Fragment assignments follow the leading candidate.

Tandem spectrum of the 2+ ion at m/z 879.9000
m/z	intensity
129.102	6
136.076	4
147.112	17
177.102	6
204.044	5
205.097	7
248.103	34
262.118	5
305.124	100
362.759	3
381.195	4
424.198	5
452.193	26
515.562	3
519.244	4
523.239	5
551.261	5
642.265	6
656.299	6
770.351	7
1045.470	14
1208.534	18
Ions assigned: 147.11 -> y1+, 519.24 -> y5+, 656.30 -> y6+, 1045.47 -> y9+, 523.24 -> y9++, 1208.53 -> y10+, 248.10 -> b2+, 305.12 -> b3+, 452.19 -> b4+, 551.26 -> b5+, 129.10 -> y1-H2O+, 424.20 -> a4+, 177.10 -> internal-FG-CO, 205.10 -> internal-FG, 136.08 -> imm. Y
Peptide: [Carbamyl]-GFGFVYFQNHDAADK (confidence 99%)
Modified residues: carbamylation on the N-terminus
Error: +3.2 ppm
Matched intensity: 88%
Cleavages seen: 8 of 14
Protein match: Heterogeneous nuclear ribonucleoprotein A0 (HNRNPA0, Q13151)
Residues: 140-154
Taxon: Homo sapiens
Measured neutral mass: 1757.785 Da

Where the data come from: The analysed material came from Homo sapiens. Experimental condition: material: lung tissue; clinical group: adjacent non-tumor lung; method: label-free LC-MS/MS, Q Exactive, basic reversed-phase fractionation; fraction: bRPLC fraction 04. Proteins were cut into peptides with trypsin. The fragmentation method was HCD.